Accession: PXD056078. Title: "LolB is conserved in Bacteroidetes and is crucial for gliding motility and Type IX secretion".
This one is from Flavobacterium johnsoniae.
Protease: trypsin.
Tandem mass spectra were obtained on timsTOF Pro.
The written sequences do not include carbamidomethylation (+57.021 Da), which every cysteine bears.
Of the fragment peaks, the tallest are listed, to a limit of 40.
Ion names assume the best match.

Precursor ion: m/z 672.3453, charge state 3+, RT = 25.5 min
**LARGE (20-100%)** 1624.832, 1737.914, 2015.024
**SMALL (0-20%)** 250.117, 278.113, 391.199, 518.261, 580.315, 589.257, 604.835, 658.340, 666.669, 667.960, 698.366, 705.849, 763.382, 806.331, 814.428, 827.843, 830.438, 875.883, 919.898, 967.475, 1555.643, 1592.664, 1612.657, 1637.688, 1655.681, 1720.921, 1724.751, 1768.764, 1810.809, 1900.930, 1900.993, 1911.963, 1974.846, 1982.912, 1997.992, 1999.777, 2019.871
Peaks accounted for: 518.261: y4, 830.438: y7, 604.835: y10^2+, 763.382: y13^2+, 1624.832: y14, 1737.914: y15, 1900.993: y16, 278.113: b2, 391.199: b3, 250.117: a2, 666.669: precursor-17^3+, 2015.024: precursor
Peptide matches:
- NYIVDSDKIHAQIQENK (90%)
PTMs: none
Chemical formula: C87H139N25O30
Theoretical neutral mass: 2014.0120 Da
Precursor mass error: +1.0 ppm
Matched intensity: 59%
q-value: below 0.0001
Protein match: Membrane protein insertase YidC (yidC, A0A1M5NUQ2)
Protein positions: 589-605
Taxon: Flavobacterium johnsoniae